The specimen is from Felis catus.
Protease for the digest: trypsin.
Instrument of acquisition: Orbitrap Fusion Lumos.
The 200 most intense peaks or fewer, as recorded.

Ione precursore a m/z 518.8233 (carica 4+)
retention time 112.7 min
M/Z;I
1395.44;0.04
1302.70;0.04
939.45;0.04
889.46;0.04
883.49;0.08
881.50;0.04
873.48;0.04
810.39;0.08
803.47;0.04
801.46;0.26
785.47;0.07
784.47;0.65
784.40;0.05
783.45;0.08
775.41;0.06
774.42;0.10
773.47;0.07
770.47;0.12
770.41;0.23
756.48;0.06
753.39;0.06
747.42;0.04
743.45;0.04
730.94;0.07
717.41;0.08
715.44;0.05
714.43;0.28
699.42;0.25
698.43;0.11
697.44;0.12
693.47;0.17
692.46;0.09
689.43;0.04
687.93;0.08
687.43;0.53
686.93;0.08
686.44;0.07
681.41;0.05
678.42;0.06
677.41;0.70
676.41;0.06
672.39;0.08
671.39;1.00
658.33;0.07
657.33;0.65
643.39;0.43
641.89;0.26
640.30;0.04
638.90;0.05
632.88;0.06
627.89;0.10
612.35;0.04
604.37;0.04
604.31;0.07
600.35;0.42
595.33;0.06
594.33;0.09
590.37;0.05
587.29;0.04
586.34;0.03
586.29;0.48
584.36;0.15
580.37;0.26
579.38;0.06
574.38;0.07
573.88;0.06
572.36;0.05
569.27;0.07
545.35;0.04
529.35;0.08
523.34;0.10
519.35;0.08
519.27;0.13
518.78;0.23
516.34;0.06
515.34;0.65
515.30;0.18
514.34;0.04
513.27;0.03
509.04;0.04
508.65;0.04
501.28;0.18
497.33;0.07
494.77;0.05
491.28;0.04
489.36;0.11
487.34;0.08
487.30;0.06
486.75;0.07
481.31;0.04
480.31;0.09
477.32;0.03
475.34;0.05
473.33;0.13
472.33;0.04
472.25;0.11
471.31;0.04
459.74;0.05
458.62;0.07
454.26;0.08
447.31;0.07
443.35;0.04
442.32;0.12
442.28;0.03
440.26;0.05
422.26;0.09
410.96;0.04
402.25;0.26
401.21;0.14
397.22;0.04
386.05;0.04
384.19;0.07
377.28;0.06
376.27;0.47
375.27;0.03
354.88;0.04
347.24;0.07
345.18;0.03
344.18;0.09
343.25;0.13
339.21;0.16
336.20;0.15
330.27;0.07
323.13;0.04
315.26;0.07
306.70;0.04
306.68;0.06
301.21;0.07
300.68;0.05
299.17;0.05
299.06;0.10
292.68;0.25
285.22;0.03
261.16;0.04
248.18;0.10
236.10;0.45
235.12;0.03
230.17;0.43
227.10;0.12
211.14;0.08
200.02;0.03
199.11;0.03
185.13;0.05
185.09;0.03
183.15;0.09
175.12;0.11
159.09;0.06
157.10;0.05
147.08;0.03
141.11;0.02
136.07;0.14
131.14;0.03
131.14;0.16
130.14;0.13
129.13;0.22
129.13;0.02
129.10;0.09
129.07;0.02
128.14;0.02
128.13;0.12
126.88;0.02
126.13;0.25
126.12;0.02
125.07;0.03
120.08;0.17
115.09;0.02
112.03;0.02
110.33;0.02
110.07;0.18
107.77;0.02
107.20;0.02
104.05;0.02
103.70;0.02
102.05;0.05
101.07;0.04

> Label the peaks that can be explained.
{"376.27": "y1", "523.34": "y2", "580.37": "y3", "677.41": "y4", "339.21": "y4(2+)", "574.38": "y6(2+)", "638.90": "y7(2+)", "687.43": "y8(2+)", "458.62": "y8(3+)", "730.94": "y9(2+)", "301.21": "b1", "402.25": "b2", "515.34": "b3", "699.42": "b5", "641.89": "b8(2+)", "698.43": "b9(2+)", "773.47": "y5-17", "770.47": "y10-18(2+)", "497.33": "b3-18", "681.41": "b5-18", "632.88": "b8-18(2+)", "689.43": "b9-18(2+)", "487.34": "a3", "584.36": "internal-PEK(tmt)", "671.39": "internal-SPEK(tmt)", "697.44": "internal-PEK(tmt)L", "102.05": "imm(E)", "120.08": "imm(F)", "230.17": "tag ion", "126.12": "reporter", "126.13": "reporter", "128.13": "reporter", "128.14": "reporter", "129.13": "reporter", "129.13": "reporter", "130.14": "reporter", "131.14": "reporter", "131.14": "reporter", "377.28": "y1 isotope", "516.34": "b3 isotope", "672.39": "internal-SPEK(tmt) isotope", "678.42": "y4 isotope", "687.93": "y8(2+) isotope"}

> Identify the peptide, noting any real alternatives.
(tmt)-ATLPSPEK(tmt)LPGFK(tmt) 99%

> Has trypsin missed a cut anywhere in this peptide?
Total missed: 1 (after K8).

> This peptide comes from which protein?
Ubiquitin-like modifier-activating enzyme 1 (UBA1, A0ABI7WAR7), residues 845 to 857.